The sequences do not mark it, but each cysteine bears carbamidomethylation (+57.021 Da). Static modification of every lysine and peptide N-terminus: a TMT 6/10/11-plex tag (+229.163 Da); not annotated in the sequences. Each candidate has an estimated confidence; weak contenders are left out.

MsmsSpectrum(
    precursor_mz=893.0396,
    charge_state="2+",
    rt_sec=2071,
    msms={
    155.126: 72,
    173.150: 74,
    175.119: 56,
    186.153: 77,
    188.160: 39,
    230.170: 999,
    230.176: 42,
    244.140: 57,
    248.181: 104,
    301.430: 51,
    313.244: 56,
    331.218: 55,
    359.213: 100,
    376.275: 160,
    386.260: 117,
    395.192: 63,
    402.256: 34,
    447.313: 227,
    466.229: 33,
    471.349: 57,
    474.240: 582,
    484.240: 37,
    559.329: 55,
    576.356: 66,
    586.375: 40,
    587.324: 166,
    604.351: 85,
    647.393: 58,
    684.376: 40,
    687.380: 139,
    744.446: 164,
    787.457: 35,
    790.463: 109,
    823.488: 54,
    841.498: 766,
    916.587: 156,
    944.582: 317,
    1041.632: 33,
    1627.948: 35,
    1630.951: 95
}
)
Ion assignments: y1 (376.275); y2 (447.313); y3 (576.356); y4 (647.393); y5 (744.446); y6 (841.498); b1 (359.213); b2 (474.240); b3 (587.324); b4 (944.582); b5 (1041.632); y6-H2O (823.488); a1 (331.218); a3 (559.329); a4 (916.587); int(PPAE) (395.192); int(PPAEA) (466.229); int(IK) (471.349); int(DIK) (586.375); cleaved tag (230.170)
Putative peptide: EDIKPPAEAK [almost certain, 99%]
Calculated mass: 1784.0652 Da; Intensity explained: 75%; Bond coverage: 9 of 9; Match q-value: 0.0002; Species: Mus musculus; Observed mass: 1784.065 Da; Stretches of unproven order: none

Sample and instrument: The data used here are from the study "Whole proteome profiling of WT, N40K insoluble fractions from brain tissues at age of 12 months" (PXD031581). The sample derives from Mus musculus. Experimental condition: run type: fraction series; material: hippocampus; time: 12 months of age; extract: RIPA-insoluble fraction (8 M urea, 2% SDS); tmt mix: wild type and N40K transgenic; fraction: 36. Proteins were proteolysed with trypsin. Precursors were fragmented using HCD; instrument: Q Exactive HF.